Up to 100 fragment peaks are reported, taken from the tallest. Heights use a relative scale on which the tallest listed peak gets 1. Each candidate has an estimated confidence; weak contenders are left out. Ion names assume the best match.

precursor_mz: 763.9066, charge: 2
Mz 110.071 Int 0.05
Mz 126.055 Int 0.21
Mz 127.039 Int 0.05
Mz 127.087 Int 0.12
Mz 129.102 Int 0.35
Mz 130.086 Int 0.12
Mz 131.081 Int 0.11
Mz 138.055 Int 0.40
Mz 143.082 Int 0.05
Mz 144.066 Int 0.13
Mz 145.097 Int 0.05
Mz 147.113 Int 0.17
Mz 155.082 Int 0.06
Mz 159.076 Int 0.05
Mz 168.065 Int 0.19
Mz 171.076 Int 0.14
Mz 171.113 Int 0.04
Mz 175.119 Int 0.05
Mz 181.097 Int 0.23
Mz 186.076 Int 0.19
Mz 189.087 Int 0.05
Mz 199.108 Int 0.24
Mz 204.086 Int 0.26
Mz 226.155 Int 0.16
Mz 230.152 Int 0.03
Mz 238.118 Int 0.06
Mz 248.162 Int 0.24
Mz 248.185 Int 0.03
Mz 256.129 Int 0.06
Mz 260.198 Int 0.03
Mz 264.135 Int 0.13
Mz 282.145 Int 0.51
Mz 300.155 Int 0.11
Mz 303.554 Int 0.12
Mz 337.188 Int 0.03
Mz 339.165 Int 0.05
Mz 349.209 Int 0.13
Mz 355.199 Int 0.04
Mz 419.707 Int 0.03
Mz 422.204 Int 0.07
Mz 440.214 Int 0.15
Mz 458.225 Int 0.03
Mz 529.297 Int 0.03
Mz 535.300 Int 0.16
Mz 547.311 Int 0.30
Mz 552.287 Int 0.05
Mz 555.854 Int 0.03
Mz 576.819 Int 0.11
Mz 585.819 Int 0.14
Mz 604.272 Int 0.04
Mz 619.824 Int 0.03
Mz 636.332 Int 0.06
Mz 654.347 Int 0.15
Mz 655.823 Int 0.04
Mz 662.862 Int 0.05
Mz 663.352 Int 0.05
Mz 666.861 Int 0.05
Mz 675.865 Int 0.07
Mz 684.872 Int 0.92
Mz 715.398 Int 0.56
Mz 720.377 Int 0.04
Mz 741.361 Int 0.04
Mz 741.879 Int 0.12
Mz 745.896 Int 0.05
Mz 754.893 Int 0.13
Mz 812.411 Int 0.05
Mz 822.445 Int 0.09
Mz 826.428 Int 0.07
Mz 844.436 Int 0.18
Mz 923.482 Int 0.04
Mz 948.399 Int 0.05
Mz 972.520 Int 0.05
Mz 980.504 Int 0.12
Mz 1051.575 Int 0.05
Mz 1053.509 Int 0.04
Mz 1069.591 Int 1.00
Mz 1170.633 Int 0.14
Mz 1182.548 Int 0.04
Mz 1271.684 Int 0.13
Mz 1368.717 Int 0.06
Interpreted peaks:
  129.10 y1-H2O
  130.09 y1-NH3
  131.08 a2
  147.11 y1
  159.08 b2
  171.11 int(PT-CO)
  181.10 int(PT-H2O)
  199.11 int(PT)
  226.16 int(PK)
  230.15 y2-H2O
  238.12 b3-H2O
  248.16 y2
  256.13 b3
  282.15 int(PTT-H2O)
  300.16 int(PTT)
  337.19 int(PKE-H2O)
  339.17 b4-H2O
  349.21 y3
  355.20 int(PKE)
  440.21 b5-H2O
  458.23 b5
  529.30 y5-H2O
  535.30 y10 2+
  547.31 y5
  576.82 y11-H2O 2+
  585.82 y11 2+
  654.35 int(PTTPKE)
  675.87 y13-H2O 2+
  684.87 y13 2+
  715.40 y7
  720.38 y14 2+
  754.89 prec-H2O 2+
  812.41 b8
  826.43 y8-H2O
  844.44 y8
  972.52 y9
  980.50 b10
  1051.58 y10-H2O
  1069.59 y10
  1170.63 y11
  1271.68 y12
  1368.72 y13
Peptide: SAPTTPKEPAPTTTK [high, 99%]
Mods: none | Theoretical neutral mass: 1525.7988 Da | Mass error: -0.1 ppm | Share of listed intensity explained: 69% | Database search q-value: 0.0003 | Protein's organism: Homo sapiens | Stretches of unproven order: P9-A10, P11-T12

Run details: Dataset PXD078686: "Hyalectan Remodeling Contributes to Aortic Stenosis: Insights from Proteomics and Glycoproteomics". The sample was sourced from Homo sapiens. Digest: trypsin. MS instrument: Q Exactive HF | fragmentation: HCD.